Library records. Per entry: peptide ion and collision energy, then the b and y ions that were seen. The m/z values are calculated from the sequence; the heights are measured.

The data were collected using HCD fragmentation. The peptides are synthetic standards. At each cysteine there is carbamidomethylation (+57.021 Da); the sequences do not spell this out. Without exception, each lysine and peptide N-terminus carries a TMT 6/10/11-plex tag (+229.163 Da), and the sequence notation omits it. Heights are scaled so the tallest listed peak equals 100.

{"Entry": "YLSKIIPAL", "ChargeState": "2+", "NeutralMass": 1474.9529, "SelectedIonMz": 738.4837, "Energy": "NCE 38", "ions": [[203.139, 2.0, "y2"], [300.192, 17.0, "y3"], [393.234, 10.0, "b1"], [413.276, 2.0, "y4"], [475.807, 32.0, "b4++"], [506.318, 5.0, "b2"], [532.349, 87.0, "b5++"], [588.891, 100.0, "b6++"], [593.350, 3.0, "b3"], [637.418, 3.0, "b7++"], [672.936, 9.0, "b8++"], [950.608, 5.0, "b4"], [970.650, 1.0, "y7"], [1063.692, 7.0, "b5"], [1083.734, 1.0, "y8"], [1176.776, 6.0, "b6"]]}

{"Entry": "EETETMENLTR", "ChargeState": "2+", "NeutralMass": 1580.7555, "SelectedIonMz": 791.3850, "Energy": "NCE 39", "ions": [[175.119, 100.0, "y1"], [276.167, 7.0, "y2"], [359.213, 37.0, "b1"], [389.251, 5.0, "y3"], [488.255, 28.0, "b2"], [503.294, 28.0, "y4"], [589.303, 13.0, "b3"], [632.336, 6.0, "y5"], [718.346, 29.0, "b4"], [763.377, 4.0, "y6"], [819.393, 35.0, "b5"], [864.424, 18.0, "y7"], [950.434, 23.0, "b6"], [993.467, 7.0, "y8"], [1079.476, 19.0, "b7"], [1094.515, 12.0, "y9"], [1193.519, 15.0, "b8"], [1223.557, 10.0, "y10"], [1407.651, 4.0, "b10"]]}

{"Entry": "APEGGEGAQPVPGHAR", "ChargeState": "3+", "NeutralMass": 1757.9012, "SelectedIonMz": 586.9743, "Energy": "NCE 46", "ions": [[175.119, 32.0, "y1"], [192.111, 5.0, "y3++"], [220.622, 2.0, "y4++"], [246.156, 12.0, "y2"], [269.148, 15.0, "y5++"], [301.207, 81.0, "b1"], [383.215, 8.0, "y3"], [398.260, 5.0, "b2"], [440.236, 17.0, "y4"], [527.303, 41.0, "b3"], [537.289, 100.0, "y5"], [584.324, 29.0, "b4"], [636.358, 9.0, "y6"], [641.346, 63.0, "b5"], [733.410, 71.0, "y7"], [770.388, 24.0, "b6"], [827.410, 48.0, "b7"], [861.469, 3.0, "y8"], [898.447, 12.0, "b8"], [1026.505, 5.0, "b9"]]}

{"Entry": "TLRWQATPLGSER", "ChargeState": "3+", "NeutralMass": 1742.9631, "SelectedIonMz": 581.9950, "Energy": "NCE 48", "ions": [[175.119, 100.0, "y1"], [300.705, 25.0, "b3++"], [304.162, 8.0, "y2"], [329.680, 3.0, "y6++"], [331.218, 47.0, "b1"], [391.194, 6.0, "y3"], [393.745, 6.0, "b4++"], [444.302, 31.0, "b2"], [448.215, 29.0, "y4"], [457.774, 24.0, "b5++"], [493.293, 13.0, "b6++"], [543.817, 18.0, "b7++"], [561.299, 19.0, "y5"], [592.343, 2.0, "b8++"], [600.403, 6.0, "b3"], [648.885, 3.0, "b9++"], [658.352, 38.0, "y6"], [677.396, 2.0, "b10++"], [759.400, 7.0, "y7"], [785.433, 2.0, "b12++"], [786.482, 6.0, "b4"], [830.437, 10.0, "y8"], [958.495, 5.0, "y9"], [985.578, 1.0, "b6"], [1086.626, 1.0, "b7"], [1144.575, 4.0, "y10"]]}

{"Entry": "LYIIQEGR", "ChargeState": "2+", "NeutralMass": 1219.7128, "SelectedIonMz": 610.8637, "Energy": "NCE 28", "ions": [[175.119, 15.3, "y1"], [232.140, 100.0, "y2"], [343.254, 43.9, "b1"], [361.183, 3.1, "y3"], [489.242, 5.1, "y4"], [506.318, 17.3, "b2"], [619.402, 24.5, "b3"], [715.410, 8.2, "y6"], [732.486, 16.3, "b4"], [860.544, 10.2, "b5"], [878.473, 21.4, "y7"], [989.587, 27.5, "b6"], [1046.608, 5.1, "b7"]]}

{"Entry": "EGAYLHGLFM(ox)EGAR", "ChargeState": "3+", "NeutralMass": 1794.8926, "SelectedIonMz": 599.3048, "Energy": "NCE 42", "ions": [[175.119, 24.0, "y1"], [246.156, 2.0, "y2"], [303.178, 26.0, "y3"], [359.213, 11.0, "b1"], [416.234, 18.0, "b2"], [432.220, 9.0, "y4"], [450.742, 21.0, "b6++"], [479.253, 33.0, "b7++"], [487.271, 100.0, "b3"], [517.248, 2.0, "y9++"], [535.795, 4.0, "b8++"], [579.255, 1.0, "y5"], [609.329, 1.0, "b9++"], [650.335, 91.0, "b4"], [726.324, 2.0, "y6"], [763.419, 42.0, "b5"], [896.429, 3.0, "y8"]]}

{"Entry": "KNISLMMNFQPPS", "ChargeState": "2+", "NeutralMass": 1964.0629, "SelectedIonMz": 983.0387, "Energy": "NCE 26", "ions": [[203.103, 16.0, "y2"], [300.155, 100.0, "y3"], [428.214, 1.0, "y4"], [573.359, 4.0, "b6++"], [587.428, 2.0, "b1"], [638.880, 5.0, "b7++"], [695.901, 16.0, "b8++"], [769.435, 22.0, "b9++"], [814.555, 3.0, "b3"], [833.465, 78.0, "b10++"], [881.991, 3.0, "b11++"], [901.587, 2.0, "b4"], [930.517, 2.0, "b12++"], [1014.671, 3.0, "b5"], [1145.712, 4.0, "b6"], [1276.752, 3.0, "b7"], [1390.795, 4.0, "b8"], [1537.864, 5.0, "b9"], [1665.922, 18.0, "b10"]]}

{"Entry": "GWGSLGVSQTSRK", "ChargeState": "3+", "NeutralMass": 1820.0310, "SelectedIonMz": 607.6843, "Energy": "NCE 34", "ions": [[287.192, 33.3, "b1"], [376.276, 66.7, "y1"], [617.324, 33.3, "b4"], [674.891, 66.7, "y11++"], [767.931, 66.7, "y12++"], [787.430, 100.0, "b6"], [886.498, 33.3, "b7"]]}

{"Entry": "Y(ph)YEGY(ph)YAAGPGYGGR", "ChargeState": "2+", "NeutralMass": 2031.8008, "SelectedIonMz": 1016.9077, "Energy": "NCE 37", "ions": [[175.119, 89.0, "y1"], [232.140, 14.0, "y2"], [289.162, 35.0, "y3"], [452.225, 35.0, "y4"], [473.200, 100.0, "b1"], [606.299, 58.0, "y6"], [636.263, 37.0, "b2"], [663.321, 82.0, "y7"], [734.358, 52.0, "y8"], [765.306, 46.0, "b3"], [805.395, 50.0, "y9"], [822.327, 33.0, "b4"], [1065.357, 37.0, "b5"], [1228.420, 18.0, "b6"], [1268.510, 38.0, "y12"], [1299.457, 23.0, "b7"]]}